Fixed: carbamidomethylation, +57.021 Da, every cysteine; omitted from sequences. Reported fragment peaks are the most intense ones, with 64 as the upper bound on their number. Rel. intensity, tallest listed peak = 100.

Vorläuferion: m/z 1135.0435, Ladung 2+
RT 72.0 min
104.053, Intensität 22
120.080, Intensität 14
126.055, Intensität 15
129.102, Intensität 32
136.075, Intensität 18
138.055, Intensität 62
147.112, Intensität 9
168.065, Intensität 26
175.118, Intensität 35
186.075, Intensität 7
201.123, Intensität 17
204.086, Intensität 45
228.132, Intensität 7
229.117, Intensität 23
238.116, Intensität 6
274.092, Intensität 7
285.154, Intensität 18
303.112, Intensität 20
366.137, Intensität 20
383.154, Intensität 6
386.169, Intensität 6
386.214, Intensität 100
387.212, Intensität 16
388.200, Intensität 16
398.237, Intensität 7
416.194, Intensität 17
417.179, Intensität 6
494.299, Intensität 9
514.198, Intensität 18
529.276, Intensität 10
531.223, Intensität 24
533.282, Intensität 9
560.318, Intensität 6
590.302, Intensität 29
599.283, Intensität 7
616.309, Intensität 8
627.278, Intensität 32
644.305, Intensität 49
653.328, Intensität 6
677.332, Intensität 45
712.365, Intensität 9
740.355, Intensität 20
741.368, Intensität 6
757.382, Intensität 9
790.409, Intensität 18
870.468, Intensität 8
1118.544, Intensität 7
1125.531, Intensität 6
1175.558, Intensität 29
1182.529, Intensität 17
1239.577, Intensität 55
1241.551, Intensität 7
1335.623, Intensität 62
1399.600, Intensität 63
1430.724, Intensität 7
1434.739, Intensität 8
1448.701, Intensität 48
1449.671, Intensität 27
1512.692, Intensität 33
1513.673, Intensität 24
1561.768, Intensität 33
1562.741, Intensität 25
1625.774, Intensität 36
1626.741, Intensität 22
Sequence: DLMGNILLCGGSTM[Oxidation]LSGFPNR
P(correct): 99%
Bonds covered: 14 of 20
Source protein: Actin-like protein 7A (ACTL7A, Q9Y615)
Protein's organism: Homo sapiens
Neutral mass: 2268.072 Da
Peaks accounted for:
386.214 → y3
1399.600 → y13
1239.577 → y12
644.305 → b6
677.332 → y6
1625.774 → y15
175.118 → y1
1561.768 → y15-CH4SO
1512.692 → y14
627.278 → b6-NH3
590.302 → y5
531.223 → b5
229.117 → b2
104.053 → imm. M
303.112 → internal MGN
740.355 → b7-NH3
285.154 → internal GNI
790.409 → y7
514.198 → b5-NH3
416.194 → internal LMGN
201.123 → a2
120.080 → imm. F
533.282 → y4
757.382 → b7
616.309 → a6
870.468 → b8
398.237 → internal GNIL
228.132 → internal NI
1125.531 → y10
417.179 → b4

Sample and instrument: The sample derives from Homo sapiens. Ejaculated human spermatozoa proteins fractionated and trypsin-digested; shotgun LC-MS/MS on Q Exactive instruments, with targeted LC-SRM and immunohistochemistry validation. Conditions of this sample: material: ejaculated spermatozoa. Digestion of the proteins employed trypsin. Which fragmentation method? HCD.